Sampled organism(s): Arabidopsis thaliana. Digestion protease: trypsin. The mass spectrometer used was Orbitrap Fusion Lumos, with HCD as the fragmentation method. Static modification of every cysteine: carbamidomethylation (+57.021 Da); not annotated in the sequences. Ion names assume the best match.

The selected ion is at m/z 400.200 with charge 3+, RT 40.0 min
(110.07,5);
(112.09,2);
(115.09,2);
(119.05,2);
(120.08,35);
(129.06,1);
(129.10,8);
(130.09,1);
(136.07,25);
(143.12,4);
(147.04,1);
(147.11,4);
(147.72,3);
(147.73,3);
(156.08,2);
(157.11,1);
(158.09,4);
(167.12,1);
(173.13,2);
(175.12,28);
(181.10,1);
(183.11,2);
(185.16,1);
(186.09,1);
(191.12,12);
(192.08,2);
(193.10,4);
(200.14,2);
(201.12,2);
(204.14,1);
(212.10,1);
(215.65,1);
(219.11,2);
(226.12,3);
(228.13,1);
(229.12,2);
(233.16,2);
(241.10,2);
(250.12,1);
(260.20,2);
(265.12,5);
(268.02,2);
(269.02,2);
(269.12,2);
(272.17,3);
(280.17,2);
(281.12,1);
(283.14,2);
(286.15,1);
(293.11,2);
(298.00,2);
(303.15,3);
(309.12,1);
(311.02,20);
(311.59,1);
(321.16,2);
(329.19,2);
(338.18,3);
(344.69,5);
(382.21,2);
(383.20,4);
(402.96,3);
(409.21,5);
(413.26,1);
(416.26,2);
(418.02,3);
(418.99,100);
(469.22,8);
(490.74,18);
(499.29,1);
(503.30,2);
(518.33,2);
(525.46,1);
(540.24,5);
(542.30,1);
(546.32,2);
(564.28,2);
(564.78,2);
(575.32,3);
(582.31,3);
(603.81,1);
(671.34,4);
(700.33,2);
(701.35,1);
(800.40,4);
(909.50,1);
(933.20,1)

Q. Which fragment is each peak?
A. 120.08 imm. F | 175.12 y1 | 136.07 imm. Y | 490.74 y7++ | 191.12 a2 | 344.69 y5++ | 409.21 y6++ | 158.09 y1-NH3 | 671.34 y5-NH3 | 112.09 imm. R-NH3 | 564.78 y8++ isotope | 564.28 y8++ | 280.17 y4++ | 219.11 b2 | 157.11 y1-H2O | 542.30 y4-NH3 | 413.26 y3-NH3 | 215.65 y3++

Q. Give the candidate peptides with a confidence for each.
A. AFYEEEVRR (confidence 99%)